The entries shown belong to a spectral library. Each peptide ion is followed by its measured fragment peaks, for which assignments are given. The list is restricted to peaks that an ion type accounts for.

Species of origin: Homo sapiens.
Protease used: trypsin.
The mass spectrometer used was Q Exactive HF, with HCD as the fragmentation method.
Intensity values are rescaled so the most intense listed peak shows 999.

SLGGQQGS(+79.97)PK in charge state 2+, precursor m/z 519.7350
129.103 31 "y1-18", 130.087 17 "y1-17",
147.113 22 "y1", 173.129 999 "a2",
201.124 256 "b2", 243.109 19 "GGQ internal",
244.166 69 "y2", 258.145 38 "b3",
370.209 49 "y4-98", 370.689 22 "y8-98^2",
411.164 34 "y3", 419.677 21 "y8^2",
427.231 17 "y9-98^2", 468.186 44 "y4",
476.219 30 "y9^2", 498.268 15 "y5-98",
578.234 23 "y5-18", 579.218 32 "y5-17",
596.245 29 "y5", 683.348 31 "y7-98",
707.277 27 "y6-17", 740.370 342 "y8-98",
781.325 71 "y7", 820.338 24 "y8-18",
821.320 22 "y8-17", 838.347 652 "y8"
Confidence: 99%

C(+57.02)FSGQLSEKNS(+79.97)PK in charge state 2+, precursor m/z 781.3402
129.103 711 "y1-18", 130.087 120 "y1-17",
147.113 153 "y1", 226.155 62 "y2-18",
244.166 267 "y2", 280.112 365 "a2",
308.107 205 "b2", 395.139 147 "b3",
578.802 63 "y11-98^2", 580.220 52 "b5",
627.791 128 "y11^2", 653.302 58 "y5",
701.326 56 "y12^2", 732.352 999 "p-98^2",
771.401 59 "y7-98", 772.332 244 "p-18^2",
772.826 346 "p-17^2", 869.377 194 "y7",
982.462 125 "y8", 1069.564 60 "y10-98",
1093.495 51 "y9-17", 1156.598 83 "y11-98",
1167.542 132 "y10", 1220.537 103 "b11-98",
1254.576 169 "y11"
Confidence: 98%

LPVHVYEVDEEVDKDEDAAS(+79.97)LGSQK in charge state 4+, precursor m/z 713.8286
129.103 526 "y1-18", 136.076 252 "imm. Y",
147.113 213 "y1", 183.150 175 "a2",
245.077 375 "DE internal", 301.169 147 "y6-98^2",
336.688 372 "y7-98^2", 362.205 152 "y3",
374.120 280 "DEE internal", 419.225 999 "y4",
423.166 155 "AAS(+79.97)L internal", 447.272 235 "b4",
526.774 472 "b9^2", 532.309 264 "y5",
546.340 382 "b5", 601.331 406 "y6-98",
672.368 678 "y7-98", 673.315 270 "y13-98^2",
699.308 381 "y6", 709.403 227 "b6",
722.850 394 "y14-98^2", 743.406 220 "y8-98",
771.838 277 "y14^2", 787.371 218 "y15-98^2",
836.360 194 "y15^2", 838.447 856 "b7",
851.893 222 "y16-98^2", 909.408 798 "y17-98^2",
937.515 497 "b8", 948.946 177 "b16^2",
958.395 183 "y17^2", 958.894 280 "y17^2+i",
958.943 160 "y18-98^2", 997.957 179 "b17-17^2",
1006.460 609 "b17^2", 1041.979 360 "b18^2",
1052.542 470 "b9", 1112.006 205 "b20-98^2",
1181.575 171 "b10"
Confidence: 99%